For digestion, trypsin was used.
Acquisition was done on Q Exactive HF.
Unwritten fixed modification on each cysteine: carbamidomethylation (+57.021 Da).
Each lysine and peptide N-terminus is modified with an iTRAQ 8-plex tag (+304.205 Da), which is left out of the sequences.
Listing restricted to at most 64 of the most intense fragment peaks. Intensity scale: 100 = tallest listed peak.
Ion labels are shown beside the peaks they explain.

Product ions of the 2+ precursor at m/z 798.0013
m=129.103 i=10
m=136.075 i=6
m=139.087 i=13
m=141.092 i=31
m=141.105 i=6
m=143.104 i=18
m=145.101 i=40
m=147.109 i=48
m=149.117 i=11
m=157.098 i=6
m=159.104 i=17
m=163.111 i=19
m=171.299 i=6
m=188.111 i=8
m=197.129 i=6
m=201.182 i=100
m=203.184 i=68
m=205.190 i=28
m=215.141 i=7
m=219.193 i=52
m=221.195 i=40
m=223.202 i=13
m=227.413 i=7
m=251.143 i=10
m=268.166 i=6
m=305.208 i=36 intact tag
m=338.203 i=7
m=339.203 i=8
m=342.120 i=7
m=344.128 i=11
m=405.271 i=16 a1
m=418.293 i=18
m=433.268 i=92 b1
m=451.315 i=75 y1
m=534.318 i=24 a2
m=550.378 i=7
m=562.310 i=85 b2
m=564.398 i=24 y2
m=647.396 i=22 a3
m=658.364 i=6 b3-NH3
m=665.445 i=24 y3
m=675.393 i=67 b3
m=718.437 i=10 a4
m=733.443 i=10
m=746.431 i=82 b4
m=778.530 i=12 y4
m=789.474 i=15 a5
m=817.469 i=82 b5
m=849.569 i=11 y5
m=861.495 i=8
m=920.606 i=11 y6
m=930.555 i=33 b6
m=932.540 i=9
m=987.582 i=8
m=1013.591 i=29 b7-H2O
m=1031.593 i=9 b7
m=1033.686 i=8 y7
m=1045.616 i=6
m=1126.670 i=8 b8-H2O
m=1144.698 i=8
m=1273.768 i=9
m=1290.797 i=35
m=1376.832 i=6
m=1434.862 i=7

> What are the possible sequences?
QELAALTLK
Probability: 0.99

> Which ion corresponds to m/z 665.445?
The peak at m/z 665.445 belongs to y3, i.e. the last 3 residues (TLK), charge 1+.